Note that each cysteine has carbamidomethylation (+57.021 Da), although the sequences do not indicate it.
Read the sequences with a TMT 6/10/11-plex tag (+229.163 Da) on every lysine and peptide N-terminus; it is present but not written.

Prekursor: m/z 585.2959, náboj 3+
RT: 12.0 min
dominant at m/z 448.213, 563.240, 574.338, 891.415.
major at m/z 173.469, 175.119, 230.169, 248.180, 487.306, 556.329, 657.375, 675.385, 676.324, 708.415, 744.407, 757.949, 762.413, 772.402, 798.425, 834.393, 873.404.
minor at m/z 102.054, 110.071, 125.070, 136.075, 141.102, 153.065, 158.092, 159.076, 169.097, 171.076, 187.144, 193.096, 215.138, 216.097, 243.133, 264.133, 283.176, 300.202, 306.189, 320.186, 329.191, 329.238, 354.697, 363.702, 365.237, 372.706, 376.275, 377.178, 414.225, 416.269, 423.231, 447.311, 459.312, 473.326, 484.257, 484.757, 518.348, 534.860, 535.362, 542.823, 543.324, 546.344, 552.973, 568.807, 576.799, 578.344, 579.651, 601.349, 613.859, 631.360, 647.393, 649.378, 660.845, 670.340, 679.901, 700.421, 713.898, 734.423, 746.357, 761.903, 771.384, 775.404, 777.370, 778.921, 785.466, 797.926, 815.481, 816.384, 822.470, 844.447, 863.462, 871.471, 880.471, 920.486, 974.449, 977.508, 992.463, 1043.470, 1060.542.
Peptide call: VSASTSTGGTLDASDR (prob. 99%)
Mods: only the fixed ones
Calculated monoisotopic mass: 1752.8693 Da
Matched intensity: 55%
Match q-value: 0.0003
Protein: Exocyst complex component SEC5 (CTHT_0033650, G0S5U5)
Protein positions: 773-788
Precursor neutral mass: 1752.866 Da
Interpreted peaks: 158.092 = y(1)-NH3, 159.076 = int. SA, 175.119 = y(1), 187.144 = int. TL-CO, 215.138 = int. TL, 216.097 = y(4)-NH3²⁺, 230.169 = intact tag, 329.238 = b(1), 377.178 = y(3), 416.269 = b(2), 448.213 = y(4), 459.312 = a(3), 487.306 = b(3), 546.344 = a(4), 556.329 = b(4)-H2O, 563.240 = y(5), 574.338 = b(4), 647.393 = a(5), 657.375 = b(5)-H2O, 675.385 = b(5), 676.324 = y(6), 734.423 = a(6), 744.407 = b(6)-H2O, 762.413 = b(6), 777.370 = y(7), 816.384 = y(8)-H2O, 834.393 = y(8), 863.462 = b(7), 873.404 = y(9)-H2O, 891.415 = y(9), 920.486 = b(8), 974.449 = y(10)-H2O, 977.508 = b(9), 992.463 = y(10), 1060.542 = b(10)-H2O

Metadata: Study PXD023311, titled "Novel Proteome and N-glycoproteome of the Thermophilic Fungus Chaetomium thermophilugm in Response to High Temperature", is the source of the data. Material from Thermochaetoides thermophila was analysed. The sample: strain: CGMCC 3.17990; material: mycelium; medium: CCM medium; time: 3 days growth; temperature: 30, 50 and 55 °C mixed in one TMT set; fraction: 8. The protease used was trypsin. For these measurements the instrument was Q Exactive Plus and fragmentation was done by HCD.